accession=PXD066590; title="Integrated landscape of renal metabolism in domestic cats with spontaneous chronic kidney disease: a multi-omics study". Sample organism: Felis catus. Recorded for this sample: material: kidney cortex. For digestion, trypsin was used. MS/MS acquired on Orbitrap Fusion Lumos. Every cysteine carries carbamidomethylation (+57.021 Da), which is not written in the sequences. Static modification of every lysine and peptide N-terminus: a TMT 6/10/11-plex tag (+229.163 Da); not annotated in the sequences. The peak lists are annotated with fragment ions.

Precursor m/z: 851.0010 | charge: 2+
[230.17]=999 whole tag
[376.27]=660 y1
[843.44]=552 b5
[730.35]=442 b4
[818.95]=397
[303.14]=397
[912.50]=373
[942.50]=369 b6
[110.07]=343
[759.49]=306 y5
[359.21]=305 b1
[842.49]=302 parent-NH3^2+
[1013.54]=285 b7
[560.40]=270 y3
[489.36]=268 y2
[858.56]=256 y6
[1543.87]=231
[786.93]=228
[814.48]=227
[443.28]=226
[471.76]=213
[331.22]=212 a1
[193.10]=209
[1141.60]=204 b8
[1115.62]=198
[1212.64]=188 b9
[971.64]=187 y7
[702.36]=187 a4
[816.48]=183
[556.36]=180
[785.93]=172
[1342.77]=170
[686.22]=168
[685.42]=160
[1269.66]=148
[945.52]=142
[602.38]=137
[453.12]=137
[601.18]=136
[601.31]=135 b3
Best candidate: EQNELVAQALK (high, 99%)
Monoisotopic mass: 1699.9874 Da | Error: +0.0 ppm | Explained intensity: 56% | Cleavages seen: 9 of 10 | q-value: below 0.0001 | Protein match: J domain-containing protein (DNAJC13, A0ABI8A840) | Location: 2126-2136 | Neutral mass: 1699.987 Da | Residues the ladder does not order: Q2-N3